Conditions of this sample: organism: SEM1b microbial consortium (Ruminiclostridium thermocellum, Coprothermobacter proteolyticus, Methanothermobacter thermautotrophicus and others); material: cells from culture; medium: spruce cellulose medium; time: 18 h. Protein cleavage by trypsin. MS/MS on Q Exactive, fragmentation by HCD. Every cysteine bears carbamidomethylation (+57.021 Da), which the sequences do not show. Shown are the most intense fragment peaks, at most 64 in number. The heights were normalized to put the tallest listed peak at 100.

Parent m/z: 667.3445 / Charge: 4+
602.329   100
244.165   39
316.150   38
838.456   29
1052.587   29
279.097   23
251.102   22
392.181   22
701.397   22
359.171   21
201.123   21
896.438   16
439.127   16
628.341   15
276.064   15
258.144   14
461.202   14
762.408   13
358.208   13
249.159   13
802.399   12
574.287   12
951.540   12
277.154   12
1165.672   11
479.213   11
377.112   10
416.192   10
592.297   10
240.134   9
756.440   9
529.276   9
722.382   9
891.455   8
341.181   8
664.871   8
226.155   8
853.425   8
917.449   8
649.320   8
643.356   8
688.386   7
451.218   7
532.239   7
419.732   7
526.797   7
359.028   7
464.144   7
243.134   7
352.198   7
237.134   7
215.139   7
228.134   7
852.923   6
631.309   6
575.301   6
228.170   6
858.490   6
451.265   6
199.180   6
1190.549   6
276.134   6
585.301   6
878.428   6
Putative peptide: AVSLDYLLSTCDYITIHVPFNPK
Match confidence: firm, 99%
Elemental formula: C123H188N28O36S
Calculated monoisotopic mass: 2665.3462 Da
Precursor error: +1.0 ppm
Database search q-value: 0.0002
From protein: D-3-phosphoglycerate dehydrogenase (Cthe_3035, A3DJV2)
Location: 185-207
Species: Acetivibrio thermocellus
Order not fixed by the main ion series: A1-S3, L4-Y6, P19-F20, P22-K23
Fragment matches: y5 602.329; y2 244.165; internal SLD 316.150; y7 838.456; y9 1052.587; internal DY 279.097; internal DY-CO 251.102; internal LDY 392.181; y6 701.397; internal PFN 359.171; internal SL 201.123; y15²⁺ 896.438; internal CDY 439.127; internal CD 276.064; b3 258.144; b7 762.408; y3 358.208; internal YL-CO 249.159; y13²⁺ 802.399; y8 951.540; internal YL 277.154; y10 1165.672; internal SLDY 479.213; internal TCD 377.112; b3-H2O 240.134; y12²⁺ 722.382; y3-NH3 341.181; y11²⁺ 664.871; y2-H2O 226.155; y14²⁺+i 853.425; b6 649.320; y7²⁺ 419.732; y9²⁺ 526.797; internal STCD 464.144; internal TIH 352.198; internal HV 237.134; internal IT 215.139; y14²⁺ 852.923; b6-H2O 631.309; internal TIHV 451.265; y5-NH3 585.301